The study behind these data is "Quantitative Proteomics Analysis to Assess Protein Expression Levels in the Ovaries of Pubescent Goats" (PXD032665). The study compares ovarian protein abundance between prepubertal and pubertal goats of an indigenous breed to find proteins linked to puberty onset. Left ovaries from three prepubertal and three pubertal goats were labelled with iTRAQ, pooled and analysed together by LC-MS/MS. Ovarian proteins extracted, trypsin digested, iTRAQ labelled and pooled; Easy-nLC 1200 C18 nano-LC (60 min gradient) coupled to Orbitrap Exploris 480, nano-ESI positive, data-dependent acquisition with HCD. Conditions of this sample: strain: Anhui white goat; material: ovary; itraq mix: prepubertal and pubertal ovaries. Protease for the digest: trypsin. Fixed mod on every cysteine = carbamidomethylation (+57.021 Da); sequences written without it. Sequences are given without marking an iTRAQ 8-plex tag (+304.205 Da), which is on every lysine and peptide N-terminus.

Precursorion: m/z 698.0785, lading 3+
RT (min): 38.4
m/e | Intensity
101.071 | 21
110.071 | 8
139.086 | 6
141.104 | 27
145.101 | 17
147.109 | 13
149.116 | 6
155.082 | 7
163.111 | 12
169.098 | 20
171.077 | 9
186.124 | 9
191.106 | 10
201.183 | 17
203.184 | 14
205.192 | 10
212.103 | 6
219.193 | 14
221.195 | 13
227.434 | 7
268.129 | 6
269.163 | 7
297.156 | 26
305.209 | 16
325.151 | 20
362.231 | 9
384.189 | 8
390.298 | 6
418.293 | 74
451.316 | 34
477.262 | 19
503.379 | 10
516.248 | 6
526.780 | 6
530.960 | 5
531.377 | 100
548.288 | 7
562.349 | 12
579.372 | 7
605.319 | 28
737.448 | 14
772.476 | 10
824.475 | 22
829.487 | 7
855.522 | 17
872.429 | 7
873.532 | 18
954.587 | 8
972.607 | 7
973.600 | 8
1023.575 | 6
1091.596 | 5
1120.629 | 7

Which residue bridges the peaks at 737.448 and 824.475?
The gap amounts to 87.027; the matching residue is serine (S) at residue mass 87.032.

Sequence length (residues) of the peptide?
Number of residues: 15.

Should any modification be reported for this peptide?
No modifications to list.

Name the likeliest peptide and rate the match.
1. LLPSGTVPAQSGTQK (99%)

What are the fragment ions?
101.071 = immonium Q, 169.098 = int(PA), 297.156 = int(PAQ), 305.209 = intact tag, 384.189 = int(PAQS), 390.298 = a1, 418.293 = b1, 451.316 = y1, 503.379 = a2, 531.377 = b2, 562.349 = y2-NH3, 579.372 = y2, 737.448 = y4, 772.476 = b5, 824.475 = y5, 855.522 = b6-H2O, 873.532 = b6, 954.587 = b7-H2O, 972.607 = b7, 1023.575 = y7, 1120.629 = y8

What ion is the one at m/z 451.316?
m/z 451.316, ion y1, the last residue (K), charge 1+.

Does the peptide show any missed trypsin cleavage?
Missed sites: 0.